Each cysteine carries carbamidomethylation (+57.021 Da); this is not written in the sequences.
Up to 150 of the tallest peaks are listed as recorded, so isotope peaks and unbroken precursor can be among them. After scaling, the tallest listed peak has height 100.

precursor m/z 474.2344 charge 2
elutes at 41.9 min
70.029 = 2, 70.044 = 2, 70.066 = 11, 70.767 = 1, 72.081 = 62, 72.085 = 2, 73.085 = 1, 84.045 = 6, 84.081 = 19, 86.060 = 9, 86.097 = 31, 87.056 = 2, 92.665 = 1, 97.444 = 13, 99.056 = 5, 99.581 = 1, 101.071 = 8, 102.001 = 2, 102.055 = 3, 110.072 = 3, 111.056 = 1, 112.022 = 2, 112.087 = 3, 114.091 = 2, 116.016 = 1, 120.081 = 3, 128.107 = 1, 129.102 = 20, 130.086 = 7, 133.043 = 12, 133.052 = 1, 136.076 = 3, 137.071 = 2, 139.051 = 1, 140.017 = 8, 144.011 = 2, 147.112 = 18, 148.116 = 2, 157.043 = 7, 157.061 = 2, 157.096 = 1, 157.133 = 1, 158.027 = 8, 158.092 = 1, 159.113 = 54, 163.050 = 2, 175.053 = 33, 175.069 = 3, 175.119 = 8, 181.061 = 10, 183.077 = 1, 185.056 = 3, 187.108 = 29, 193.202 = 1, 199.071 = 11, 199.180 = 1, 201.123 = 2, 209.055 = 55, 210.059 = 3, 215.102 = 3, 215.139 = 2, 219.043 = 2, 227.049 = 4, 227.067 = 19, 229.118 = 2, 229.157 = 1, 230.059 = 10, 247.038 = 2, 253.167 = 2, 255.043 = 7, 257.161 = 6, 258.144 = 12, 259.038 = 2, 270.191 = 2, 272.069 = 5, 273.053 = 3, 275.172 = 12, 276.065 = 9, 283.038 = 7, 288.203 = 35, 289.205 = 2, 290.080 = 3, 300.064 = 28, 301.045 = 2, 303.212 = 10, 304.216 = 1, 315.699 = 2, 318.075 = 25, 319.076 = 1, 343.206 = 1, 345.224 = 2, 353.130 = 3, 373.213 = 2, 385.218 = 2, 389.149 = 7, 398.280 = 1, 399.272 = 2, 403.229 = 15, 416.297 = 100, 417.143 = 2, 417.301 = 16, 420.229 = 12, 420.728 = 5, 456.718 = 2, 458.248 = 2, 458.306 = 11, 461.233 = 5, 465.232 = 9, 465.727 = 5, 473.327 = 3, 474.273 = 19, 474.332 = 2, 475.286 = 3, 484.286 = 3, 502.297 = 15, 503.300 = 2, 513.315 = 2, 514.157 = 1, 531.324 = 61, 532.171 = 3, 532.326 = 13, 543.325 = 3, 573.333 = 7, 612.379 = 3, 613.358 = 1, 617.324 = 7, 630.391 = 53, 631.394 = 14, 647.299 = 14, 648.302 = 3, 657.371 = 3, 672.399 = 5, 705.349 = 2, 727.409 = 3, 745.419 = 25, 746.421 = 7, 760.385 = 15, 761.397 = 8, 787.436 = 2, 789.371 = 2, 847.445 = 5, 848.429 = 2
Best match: (+42.01)-CDVDIRK (90%)
Modified residues: acetylation on the N-terminus | Molecular formula: C38H66N12O14S | Calculated monoisotopic mass: 946.4542 Da | Mass error: +0.0 ppm | Bond coverage: 6 of 6 | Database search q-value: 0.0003 | Order not fixed by the main ion series: none
Peak identities: 72.081 imm V | 73.085 imm V isotope | 84.081 imm K-NH3 | 86.097 imm L/I | 112.087 imm R-NH3 | 129.102 y1-H2O | 130.086 y1-NH3 | 133.043 imm C(cam) | 147.112 y1 | 148.116 y1 isotope | 175.053 a1 | 187.108 internal DV-CO | 201.123 internal DI-CO | 215.102 internal DV | 229.118 internal DI | 257.161 y4-H2O²⁺ | 270.191 internal IR | 290.080 a2 | 300.064 b2-H2O | 303.212 y2 | 304.216 y2 isotope | 315.699 y5²⁺ | 318.075 b2 | 319.076 b2 isotope | 373.213 y6²⁺ | 385.218 internal DIR | 389.149 a3 | 399.272 y3-NH3 | 416.297 y3 | 417.143 b3 | 417.301 y3 isotope | 465.232 p-H2O²⁺ | 484.286 internal VDIR | 513.315 y4-H2O | 514.157 b4-H2O | 531.324 y4 | 532.171 b4 | 532.326 y4 isotope | 612.379 y5-H2O | 630.391 y5 | 631.394 y5 isotope | 727.409 y6-H2O | 745.419 y6 | 746.421 y6 isotope

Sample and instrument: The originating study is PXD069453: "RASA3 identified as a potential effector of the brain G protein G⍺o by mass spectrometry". Sample source (organism): Mus musculus. Proteins were subjected to digestion with trypsin. Setup: Q Exactive Plus, HCD.